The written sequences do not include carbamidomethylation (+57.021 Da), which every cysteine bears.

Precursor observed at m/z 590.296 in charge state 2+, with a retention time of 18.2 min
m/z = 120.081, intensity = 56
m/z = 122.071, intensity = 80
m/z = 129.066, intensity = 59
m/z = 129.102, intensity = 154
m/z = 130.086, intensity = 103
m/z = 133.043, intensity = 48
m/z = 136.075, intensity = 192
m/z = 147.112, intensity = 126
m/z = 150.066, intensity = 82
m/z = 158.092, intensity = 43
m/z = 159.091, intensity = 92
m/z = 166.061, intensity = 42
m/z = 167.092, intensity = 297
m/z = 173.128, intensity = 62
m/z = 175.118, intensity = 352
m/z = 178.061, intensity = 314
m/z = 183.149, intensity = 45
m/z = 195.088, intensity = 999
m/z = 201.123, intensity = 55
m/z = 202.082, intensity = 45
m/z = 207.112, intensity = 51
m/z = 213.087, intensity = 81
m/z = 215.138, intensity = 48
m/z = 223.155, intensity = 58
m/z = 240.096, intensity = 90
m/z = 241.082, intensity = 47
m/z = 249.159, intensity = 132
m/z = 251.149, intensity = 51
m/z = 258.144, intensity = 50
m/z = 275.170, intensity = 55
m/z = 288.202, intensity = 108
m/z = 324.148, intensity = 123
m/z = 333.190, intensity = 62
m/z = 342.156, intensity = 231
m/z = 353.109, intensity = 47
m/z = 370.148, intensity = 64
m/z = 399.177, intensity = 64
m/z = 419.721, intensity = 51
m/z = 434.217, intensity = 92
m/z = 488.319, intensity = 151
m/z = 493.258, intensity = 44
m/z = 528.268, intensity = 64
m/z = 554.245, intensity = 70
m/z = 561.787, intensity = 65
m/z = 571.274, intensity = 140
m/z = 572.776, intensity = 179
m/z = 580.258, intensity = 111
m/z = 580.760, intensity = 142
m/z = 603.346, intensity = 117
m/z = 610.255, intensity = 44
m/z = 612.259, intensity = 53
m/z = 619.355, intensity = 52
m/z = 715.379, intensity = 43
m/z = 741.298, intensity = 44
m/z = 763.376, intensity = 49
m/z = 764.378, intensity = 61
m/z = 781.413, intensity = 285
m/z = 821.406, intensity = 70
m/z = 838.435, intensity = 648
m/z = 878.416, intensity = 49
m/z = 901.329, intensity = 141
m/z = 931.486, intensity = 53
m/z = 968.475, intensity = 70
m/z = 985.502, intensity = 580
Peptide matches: {"GHFGPIHCVR": "99%"}
Modified residues: only the fixed ones
Formula: C52H78N18O12S
Calculated mass: 1178.5767 Da
Matched intensity: 55%
Species: Homo sapiens
Precursor neutral mass: 1178.577 Da
Order not fixed by the main ion series: P5-I6, C8-V9
Ions assigned:
m/z = 120.081, intensity = 56, ion = imm(F)
m/z = 122.071, intensity = 80, ion = ?
m/z = 129.066, intensity = 59, ion = ?
m/z = 129.102, intensity = 154, ion = ?
m/z = 130.086, intensity = 103, ion = ?
m/z = 133.043, intensity = 48, ion = imm(C(cam))
m/z = 136.075, intensity = 192, ion = ?
m/z = 147.112, intensity = 126, ion = ?
m/z = 150.066, intensity = 82, ion = ?
m/z = 158.092, intensity = 43, ion = y1-NH3
m/z = 159.091, intensity = 92, ion = ?
m/z = 166.061, intensity = 42, ion = ?
m/z = 167.092, intensity = 297, ion = a2
m/z = 173.128, intensity = 62, ion = ?
m/z = 175.118, intensity = 352, ion = y1
m/z = 178.061, intensity = 314, ion = ?
m/z = 183.149, intensity = 45, ion = ?
m/z = 195.088, intensity = 999, ion = b2
m/z = 201.123, intensity = 55, ion = ?
m/z = 202.082, intensity = 45, ion = ?
m/z = 207.112, intensity = 51, ion = ?
m/z = 213.087, intensity = 81, ion = ?
m/z = 215.138, intensity = 48, ion = ?
m/z = 223.155, intensity = 58, ion = internal IH-CO
m/z = 240.096, intensity = 90, ion = ?
m/z = 241.082, intensity = 47, ion = ?
m/z = 249.159, intensity = 132, ion = ?
m/z = 251.149, intensity = 51, ion = internal IH
m/z = 258.144, intensity = 50, ion = ?
m/z = 275.170, intensity = 55, ion = ?
m/z = 288.202, intensity = 108, ion = ?
m/z = 324.148, intensity = 123, ion = b3-H2O
m/z = 333.190, intensity = 62, ion = ?
m/z = 342.156, intensity = 231, ion = b3
m/z = 353.109, intensity = 47, ion = ?
m/z = 370.148, intensity = 64, ion = ?
m/z = 399.177, intensity = 64, ion = b4
m/z = 419.721, intensity = 51, ion = y7²⁺
m/z = 434.217, intensity = 92, ion = y3
m/z = 488.319, intensity = 151, ion = ?
m/z = 493.258, intensity = 44, ion = y8²⁺
m/z = 528.268, intensity = 64, ion = ?
m/z = 554.245, intensity = 70, ion = y4-NH3
m/z = 561.787, intensity = 65, ion = y9²⁺
m/z = 571.274, intensity = 140, ion = y4
m/z = 572.776, intensity = 179, ion = ?
m/z = 580.258, intensity = 111, ion = ?
m/z = 580.760, intensity = 142, ion = ?
m/z = 603.346, intensity = 117, ion = ?
m/z = 610.255, intensity = 44, ion = ?
m/z = 612.259, intensity = 53, ion = ?
m/z = 619.355, intensity = 52, ion = ?
m/z = 715.379, intensity = 43, ion = ?
m/z = 741.298, intensity = 44, ion = ?
m/z = 763.376, intensity = 49, ion = ?
m/z = 764.378, intensity = 61, ion = ?
m/z = 781.413, intensity = 285, ion = y6
m/z = 821.406, intensity = 70, ion = y7-NH3
m/z = 838.435, intensity = 648, ion = y7
m/z = 878.416, intensity = 49, ion = ?
m/z = 901.329, intensity = 141, ion = ?
m/z = 931.486, intensity = 53, ion = ?
m/z = 968.475, intensity = 70, ion = y8-NH3
m/z = 985.502, intensity = 580, ion = y8

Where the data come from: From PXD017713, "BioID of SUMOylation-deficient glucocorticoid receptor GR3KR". The sample was sourced from Homo sapiens. Proteolysis: trypsin. Fragmentation: HCD; instrument: LTQ Orbitrap Elite.